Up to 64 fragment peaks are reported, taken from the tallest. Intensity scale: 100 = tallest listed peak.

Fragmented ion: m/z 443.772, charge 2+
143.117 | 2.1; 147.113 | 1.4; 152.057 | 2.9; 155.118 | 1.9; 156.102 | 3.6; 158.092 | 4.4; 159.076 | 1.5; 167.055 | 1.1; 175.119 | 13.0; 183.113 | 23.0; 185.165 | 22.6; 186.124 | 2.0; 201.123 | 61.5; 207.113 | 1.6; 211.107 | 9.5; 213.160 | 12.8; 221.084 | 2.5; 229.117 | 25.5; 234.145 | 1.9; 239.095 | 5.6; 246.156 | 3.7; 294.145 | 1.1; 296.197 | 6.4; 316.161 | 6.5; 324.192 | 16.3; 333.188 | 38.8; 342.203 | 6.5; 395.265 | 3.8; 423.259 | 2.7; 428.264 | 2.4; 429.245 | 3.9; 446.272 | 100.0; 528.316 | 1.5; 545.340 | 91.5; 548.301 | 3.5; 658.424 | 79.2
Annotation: 158.092 -> y1-NH3; 159.076 -> SA internal; 175.119 -> y1; 185.165 -> VI-CO internal; 201.123 -> a2; 211.107 -> b2-H2O; 213.160 -> VI internal; 229.117 -> b2; 246.156 -> y2; 316.161 -> y3-NH3; 324.192 -> b3-H2O; 333.188 -> y3; 342.203 -> b3; 423.259 -> b4-H2O; 428.264 -> y4-H2O; 429.245 -> y4-NH3; 446.272 -> y4; 528.316 -> y5-NH3; 545.340 -> y5; 658.424 -> y6
Candidates:
1. EVIVLSAR, probability 99%
Modifications: none | Theoretical neutral mass: 885.5284 Da | Share of listed intensity explained: 89% | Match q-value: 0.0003 | Measured neutral mass: 885.529 Da

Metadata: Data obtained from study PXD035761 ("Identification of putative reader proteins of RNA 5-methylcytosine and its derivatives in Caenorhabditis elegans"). The sample material stems from Caenorhabditis elegans. Sample details: material: whole worm lysate, RNA bait pulldown; time: gravid adult; medium: NGM plates with E. coli HB101. The proteins underwent trypsin digestion. Instrument = Q Exactive. Peaks come from MaxQuant's processed lists, in which most multiply charged fragments are given as 1+.